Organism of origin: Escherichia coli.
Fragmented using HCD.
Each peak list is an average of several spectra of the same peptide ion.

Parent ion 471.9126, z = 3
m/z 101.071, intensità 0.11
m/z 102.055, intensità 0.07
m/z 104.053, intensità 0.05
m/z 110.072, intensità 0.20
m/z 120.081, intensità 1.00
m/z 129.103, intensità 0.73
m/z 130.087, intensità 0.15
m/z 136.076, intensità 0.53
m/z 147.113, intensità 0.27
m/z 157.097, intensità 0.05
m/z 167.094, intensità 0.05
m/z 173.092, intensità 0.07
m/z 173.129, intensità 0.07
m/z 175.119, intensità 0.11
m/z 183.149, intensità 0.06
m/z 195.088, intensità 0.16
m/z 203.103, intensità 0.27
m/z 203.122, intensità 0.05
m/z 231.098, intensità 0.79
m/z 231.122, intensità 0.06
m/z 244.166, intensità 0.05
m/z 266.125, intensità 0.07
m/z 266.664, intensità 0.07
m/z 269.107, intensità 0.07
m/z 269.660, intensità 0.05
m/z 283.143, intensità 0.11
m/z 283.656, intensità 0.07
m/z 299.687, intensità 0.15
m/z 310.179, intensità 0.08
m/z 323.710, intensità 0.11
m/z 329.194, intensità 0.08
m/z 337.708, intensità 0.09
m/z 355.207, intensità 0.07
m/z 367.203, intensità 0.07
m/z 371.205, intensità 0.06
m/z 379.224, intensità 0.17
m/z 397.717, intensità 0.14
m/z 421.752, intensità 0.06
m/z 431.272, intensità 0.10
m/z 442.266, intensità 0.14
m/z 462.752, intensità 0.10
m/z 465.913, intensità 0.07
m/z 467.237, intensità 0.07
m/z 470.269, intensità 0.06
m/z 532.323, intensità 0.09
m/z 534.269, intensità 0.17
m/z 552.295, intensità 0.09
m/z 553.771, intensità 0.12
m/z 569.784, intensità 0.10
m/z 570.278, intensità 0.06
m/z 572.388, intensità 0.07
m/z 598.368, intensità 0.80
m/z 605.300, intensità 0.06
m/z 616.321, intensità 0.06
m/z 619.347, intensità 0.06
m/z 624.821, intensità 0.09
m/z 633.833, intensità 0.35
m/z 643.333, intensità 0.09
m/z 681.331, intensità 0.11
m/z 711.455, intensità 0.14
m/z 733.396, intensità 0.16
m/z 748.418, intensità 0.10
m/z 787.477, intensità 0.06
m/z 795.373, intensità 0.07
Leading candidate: FYRVN(deam)GGSTQRK [99%]
PTMs: deamidation on N5
Chemical formula: C61H96N20O19
Calculated monoisotopic mass: 1412.7161 Da
Matched intensity: 48%
Protein: Tail-specific protease (prc, P23865)
Protein positions: 511-522
Species: Escherichia coli
Ions assigned: 147.11: y1 +K, 431.27: y3 +QR, 532.32: y4 +T, 266.66: y4^2+, 619.35: y5 +S, 310.18: y5^2+, 733.40: y7 +GG, 367.20: y7^2+, 552.30: y10^2+ +RVN(deam), 633.83: y11^2+ +Y, 467.24: b3 +FYR, 283.66: b4^2+ +V, 681.33: b5 +N(deam), 795.37: b7 +GG, 129.10: y1-H2O, 130.09: y1-NH3, 624.82: y11-H2O^2+, 283.14: a2, 465.91: p-H2O^3+, 371.21: int RVN(deam), 534.27: int YRVN(deam), 101.07: imm Q, 120.08: imm F, 136.08: imm Y